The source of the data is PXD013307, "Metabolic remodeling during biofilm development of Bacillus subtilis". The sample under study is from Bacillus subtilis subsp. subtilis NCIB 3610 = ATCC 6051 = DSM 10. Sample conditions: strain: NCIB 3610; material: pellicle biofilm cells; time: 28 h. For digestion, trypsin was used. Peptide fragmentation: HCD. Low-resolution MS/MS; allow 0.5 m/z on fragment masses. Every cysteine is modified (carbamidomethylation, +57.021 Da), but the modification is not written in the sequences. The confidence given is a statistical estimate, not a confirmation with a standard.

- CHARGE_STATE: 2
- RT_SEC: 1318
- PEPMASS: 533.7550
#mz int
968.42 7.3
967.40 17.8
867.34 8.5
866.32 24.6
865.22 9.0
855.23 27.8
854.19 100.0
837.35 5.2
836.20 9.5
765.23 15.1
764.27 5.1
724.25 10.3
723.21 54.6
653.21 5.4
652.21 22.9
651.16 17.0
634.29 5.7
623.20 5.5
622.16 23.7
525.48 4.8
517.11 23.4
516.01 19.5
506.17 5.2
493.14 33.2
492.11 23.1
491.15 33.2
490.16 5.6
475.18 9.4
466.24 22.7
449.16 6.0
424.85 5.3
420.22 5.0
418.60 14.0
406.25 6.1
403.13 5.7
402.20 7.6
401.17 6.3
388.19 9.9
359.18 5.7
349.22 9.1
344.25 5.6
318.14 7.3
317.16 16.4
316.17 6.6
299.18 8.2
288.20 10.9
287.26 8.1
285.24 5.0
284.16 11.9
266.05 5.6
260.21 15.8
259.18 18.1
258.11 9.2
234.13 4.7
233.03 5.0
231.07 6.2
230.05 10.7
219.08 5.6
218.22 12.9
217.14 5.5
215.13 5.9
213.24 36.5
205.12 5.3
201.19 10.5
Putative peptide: VIMTESACR
Assignment confidence: secure
Lower-ranked matches: n/a
PTMs: only the fixed ones
Elemental formula: C42H75N13O15S2
Calculated mass: 1065.4947 Da
Bond coverage: 6 of 8
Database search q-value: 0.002
Protein's organism: Bacillus subtilis
Precursor neutral mass: 1065.495 Da
Peak labels: 406.25 (y3+) | 493.14 (y4+) | 622.16 (y5+) | 723.21 (y6+) | 854.19 (y7+) | 967.40 (y8+) | 213.24 (b2+) | 344.25 (b3+) | 317.16 (y2-H2O+) | 388.19 (y3-H2O+) | 316.17 (a3+) | 475.18 (y4-H2O+ or y8-H2O++) | 623.20 (y5+ M+1) | 724.25 (y6+ M+1) | 855.23 (y7+ M+1) | 968.42 (y8+ M+1)